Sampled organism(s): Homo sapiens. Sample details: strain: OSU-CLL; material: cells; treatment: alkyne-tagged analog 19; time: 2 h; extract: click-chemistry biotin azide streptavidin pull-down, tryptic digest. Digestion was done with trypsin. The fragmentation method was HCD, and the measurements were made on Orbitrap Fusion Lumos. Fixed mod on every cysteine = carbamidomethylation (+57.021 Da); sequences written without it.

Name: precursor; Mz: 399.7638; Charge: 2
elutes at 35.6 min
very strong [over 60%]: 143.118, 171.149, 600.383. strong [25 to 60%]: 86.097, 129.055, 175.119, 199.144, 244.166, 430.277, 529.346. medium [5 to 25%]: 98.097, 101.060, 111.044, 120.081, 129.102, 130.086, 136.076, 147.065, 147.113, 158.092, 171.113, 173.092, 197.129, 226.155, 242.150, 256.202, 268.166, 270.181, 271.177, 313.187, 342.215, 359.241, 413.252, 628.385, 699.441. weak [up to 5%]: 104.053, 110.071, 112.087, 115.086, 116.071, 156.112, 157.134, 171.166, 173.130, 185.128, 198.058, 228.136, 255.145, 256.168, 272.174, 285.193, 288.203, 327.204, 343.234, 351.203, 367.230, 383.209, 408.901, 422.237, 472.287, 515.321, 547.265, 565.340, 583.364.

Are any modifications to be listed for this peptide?
No, there is none to report.

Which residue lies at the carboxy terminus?
Residue: arginine (R).

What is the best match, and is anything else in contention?
VVAVAALR
Confidence in the match: confident
Alternative assignments: none

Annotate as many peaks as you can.
* 175.119 = y1
* 288.203 = y2
* 359.241 = y3
* 430.277 = y4
* 529.346 = y5
* 600.383 = y6
* 199.144 = b2
* 270.181 = b3
* 158.092 = y1-NH3
* 271.177 = y2-NH3
* 342.215 = y3-NH3
* 413.252 = y4-NH3
* 171.149 = a2
* 143.118 = internal-VA-CO
* 157.134 = internal-AL-CO
* 171.113 = internal-VA
* 185.128 = internal-AL
* 242.150 = internal-AVA
* 256.168 = internal-AAL
* 313.187 = internal-AVAA
* 86.097 = imm L/I
* 112.087 = imm R-NH3

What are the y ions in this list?
y1, y2, y3, y4, y5 and y6.